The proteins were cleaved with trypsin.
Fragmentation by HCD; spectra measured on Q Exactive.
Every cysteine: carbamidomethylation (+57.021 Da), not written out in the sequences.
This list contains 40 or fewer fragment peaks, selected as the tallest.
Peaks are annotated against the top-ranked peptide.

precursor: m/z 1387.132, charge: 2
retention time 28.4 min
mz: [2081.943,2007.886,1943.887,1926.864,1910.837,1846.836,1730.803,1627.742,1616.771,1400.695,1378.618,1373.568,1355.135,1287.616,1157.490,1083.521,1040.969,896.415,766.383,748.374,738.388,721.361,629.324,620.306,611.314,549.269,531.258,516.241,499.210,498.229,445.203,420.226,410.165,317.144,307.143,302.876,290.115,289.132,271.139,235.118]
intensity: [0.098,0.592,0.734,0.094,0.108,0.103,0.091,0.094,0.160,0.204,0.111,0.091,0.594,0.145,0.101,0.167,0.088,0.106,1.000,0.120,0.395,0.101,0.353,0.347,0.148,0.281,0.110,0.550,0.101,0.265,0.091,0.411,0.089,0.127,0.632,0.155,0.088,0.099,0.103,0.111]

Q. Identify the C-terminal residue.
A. The residue is lysine (K).

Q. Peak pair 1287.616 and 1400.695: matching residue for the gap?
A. Peak-to-peak difference 113.079; matches leucine or isoleucine (L/I), residue mass 113.084.

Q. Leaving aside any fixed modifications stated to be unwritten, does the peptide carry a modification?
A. Yes, as follows: oxidation on M18.

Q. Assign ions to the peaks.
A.
ion	m/z
y2 +CK	307.14
y3 +L	420.23
y4 +E	549.27
y5 +A	620.31
y7 +EF	896.42
y9 +NM[Oxidation]	1157.49
y11 +SE	1373.57
y16	1910.84
y17 +P	2007.89
b4	317.14
b5 +Q	445.20
b6 +A	516.24
b7 +I	629.32
b8 +H	766.38
b11 +PGY	1083.52
b13 +GF	1287.62
b14 +L	1400.70
b16 +SE	1616.77
b17 +N	1730.80
y2-H2O	289.13
y2-NH3	290.12
y4-H2O	531.26
y16-CH4SO	1846.84
y17-CH4SO	1943.89
b6-H2O	498.23
b6-NH3	499.21
b7-H2O	611.31
b8-H2O	748.37
a8	738.39
prec-CH4SO^2	1355.14
prec-NH3^2	1378.62
int(HP)	235.12
int(AAQ)	271.14

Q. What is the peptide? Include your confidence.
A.
1) SSAAQAIHPGYGFLSENM[Oxidation]EFAELCK - 0.99

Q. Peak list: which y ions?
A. y2, y3, y4, y5, y7, y9, y11, y16 and y17.

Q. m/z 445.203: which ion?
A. The ion observed at m/z 445.203 is b5. It represents the first 5 residues (SSAAQ), charge 1+.